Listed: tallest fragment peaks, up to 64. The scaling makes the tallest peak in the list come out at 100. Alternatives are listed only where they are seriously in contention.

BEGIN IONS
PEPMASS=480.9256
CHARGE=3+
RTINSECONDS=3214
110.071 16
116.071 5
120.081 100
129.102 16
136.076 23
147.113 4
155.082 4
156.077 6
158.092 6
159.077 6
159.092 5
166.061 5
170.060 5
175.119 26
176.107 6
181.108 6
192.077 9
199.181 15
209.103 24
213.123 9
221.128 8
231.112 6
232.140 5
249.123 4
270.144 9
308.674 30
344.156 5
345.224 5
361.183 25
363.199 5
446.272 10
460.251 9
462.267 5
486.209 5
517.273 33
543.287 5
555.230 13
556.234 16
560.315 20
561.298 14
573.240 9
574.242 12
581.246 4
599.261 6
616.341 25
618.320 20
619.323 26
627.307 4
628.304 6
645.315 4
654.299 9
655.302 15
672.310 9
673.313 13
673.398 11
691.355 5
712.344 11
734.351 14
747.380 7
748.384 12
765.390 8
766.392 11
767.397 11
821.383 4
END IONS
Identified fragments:
y1+: 175.119
y3+: 363.199
y4+: 462.267
y6+: 616.341
y6++: 308.674
b5+: 599.261
b6+: 712.344
y1-NH3+: 158.092
b5-H2O+: 581.246
imm H: 110.071
Matches:
- TC[Carbamidomethyl]HTVLLPGVTSR - firm, 99%
Modifications: carbamidomethylation on C2 | Chemical formula: C61H105N19O19S | Error: -0.4 ppm | Bonds covered: 6 of 12 | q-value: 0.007 | Order not fixed by the main ion series: T1-V5, P8-G9, T11-S12
Probably mixed in: AHGGYSVFTGVGER (3+), giving b2+ 209.103, y3+ 361.183, y4+ 460.251, b5+ 486.209, y5+ 517.273, b6+ 573.240, y6+ 618.320, b7+ 672.310, y7+ 765.390

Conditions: The sample analysed here came from Phaffia rhodozyma. Experimental condition: strain: CBS 6938; genotype: wild type; material: cells; time: 12 h culture; extract: K-ε-GG ubiquitin remnant peptide enrichment. The proteins underwent trypsin digestion. The peptide ions were fragmented by HCD; the mass spectrometer was Q Exactive HF-X.